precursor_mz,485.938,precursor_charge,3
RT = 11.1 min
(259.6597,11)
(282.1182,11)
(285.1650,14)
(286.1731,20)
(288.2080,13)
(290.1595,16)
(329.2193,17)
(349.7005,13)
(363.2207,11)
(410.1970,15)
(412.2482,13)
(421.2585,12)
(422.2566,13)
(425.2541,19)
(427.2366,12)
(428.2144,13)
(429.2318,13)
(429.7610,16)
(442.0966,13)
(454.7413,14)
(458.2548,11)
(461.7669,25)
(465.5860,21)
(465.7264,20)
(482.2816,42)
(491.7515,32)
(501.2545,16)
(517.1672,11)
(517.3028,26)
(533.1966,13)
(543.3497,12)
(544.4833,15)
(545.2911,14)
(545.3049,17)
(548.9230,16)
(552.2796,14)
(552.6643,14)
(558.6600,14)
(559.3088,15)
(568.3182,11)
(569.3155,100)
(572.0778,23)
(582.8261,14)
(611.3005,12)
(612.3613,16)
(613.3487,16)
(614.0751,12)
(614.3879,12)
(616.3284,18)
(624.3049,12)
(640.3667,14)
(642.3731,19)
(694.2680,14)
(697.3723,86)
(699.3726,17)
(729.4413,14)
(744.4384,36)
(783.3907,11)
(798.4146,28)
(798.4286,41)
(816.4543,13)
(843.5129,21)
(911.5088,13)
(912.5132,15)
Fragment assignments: [(282.1182, "int. SGH"), (285.1650, "y5++"), (288.2080, "y2+"), (329.2193, "int. KTV"), (425.2541, "y3+"), (428.2144, "b4-H2O+"), (482.2816, "y4+"), (517.3028, "a5+"), (545.2911, "b5+"), (552.2796, "y5-NH3+"), (569.3155, "y5+"), (640.3667, "b6-H2O+"), (697.3723, "y7+"), (798.4286, "y8+"), (816.4543, "b8+"), (911.5088, "y9+"), (912.5132, "y9+ 13C")]
Candidates: {"SEKTVLTGASGHLR": "99%"}
Bonds covered: 8 of 13 | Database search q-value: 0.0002 | From protein: Complement C3 (C3, P01027) | Species: Mus musculus | Residues the ladder does not order: S1-V5, L13-R14

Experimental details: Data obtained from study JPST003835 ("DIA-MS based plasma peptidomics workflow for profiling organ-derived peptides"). Species of origin: Mus musculus. Sample details: material: liver; extract: endogenous peptide extract. Protease treatment was omitted before the peptides were measured. MS used: timsTOF HT.